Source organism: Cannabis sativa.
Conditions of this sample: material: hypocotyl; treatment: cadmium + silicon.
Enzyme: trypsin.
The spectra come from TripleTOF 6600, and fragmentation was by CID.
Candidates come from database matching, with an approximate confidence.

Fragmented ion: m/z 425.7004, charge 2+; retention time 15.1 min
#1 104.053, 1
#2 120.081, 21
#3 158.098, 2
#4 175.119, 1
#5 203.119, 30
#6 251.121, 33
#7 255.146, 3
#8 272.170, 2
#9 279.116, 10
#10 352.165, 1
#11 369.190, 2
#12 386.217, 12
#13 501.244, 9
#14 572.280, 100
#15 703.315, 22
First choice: FMADNPR
Posterior probability: 0.99
Elemental formula: C36H55N11O11S; Calculated monoisotopic mass: 849.3803 Da; Mass error: +7.0 ppm; Cleavages seen: 6 of 6; Order not fixed by the main ion series: none
Peak annotations:
ion	m/z
immonium M	104.053
immonium F	120.081
y1	175.119
y4++	251.121
y2-NH3	255.146
y2	272.170
b2	279.116
y6++	352.165
y3-NH3	369.190
y3	386.217
y4	501.244
y5	572.280
y6	703.315